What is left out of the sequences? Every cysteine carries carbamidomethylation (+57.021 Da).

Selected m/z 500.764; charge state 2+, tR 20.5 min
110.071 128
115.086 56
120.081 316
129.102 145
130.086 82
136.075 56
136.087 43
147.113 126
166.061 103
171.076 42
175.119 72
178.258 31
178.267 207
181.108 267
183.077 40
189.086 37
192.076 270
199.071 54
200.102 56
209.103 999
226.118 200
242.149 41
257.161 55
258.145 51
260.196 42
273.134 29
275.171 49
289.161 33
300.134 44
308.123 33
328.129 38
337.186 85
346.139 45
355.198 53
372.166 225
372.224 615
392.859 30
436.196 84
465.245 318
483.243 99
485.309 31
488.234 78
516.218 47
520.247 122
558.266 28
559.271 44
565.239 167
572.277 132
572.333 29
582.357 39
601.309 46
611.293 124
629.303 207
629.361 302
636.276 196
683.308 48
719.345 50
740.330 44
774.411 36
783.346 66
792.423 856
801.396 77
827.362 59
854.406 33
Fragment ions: {"y1": 147.113, "y2": 275.171, "y3": 372.224, "y4": 485.309, "y6": 629.361, "y7": 792.423, "y8²⁺": 465.245, "b2": 209.103, "b3": 372.166, "b5": 516.218, "b6": 629.303, "b8": 854.406, "y1-H2O": 129.102, "y1-NH3": 130.086, "y2-H2O": 257.161, "y2-NH3": 258.145, "y3-NH3": 355.198, "y7-H2O": 774.411, "b6-H2O": 611.293, "a2": 181.108, "a6": 601.309, "internal PQ": 226.118, "internal YGS": 308.123, "Imm-H": 110.071, "Imm-Y": 136.075}
Match: AHYGSLPQK
Probability correct: 99%
Calculated mass: 999.5138 Da | Intensity explained: 62% | Cleavages seen: 7 of 8 | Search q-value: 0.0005 | Protein: Myelin basic protein (MBP, A0A8I5NVH2) | Precursor neutral mass: 999.513 Da

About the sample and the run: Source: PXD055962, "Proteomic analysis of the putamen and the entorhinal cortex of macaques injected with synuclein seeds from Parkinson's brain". Recorded for this sample: organism: Papio (baboon). Protease used: trypsin. Instrument used: Orbitrap Fusion Lumos. Fragmentation used: HCD.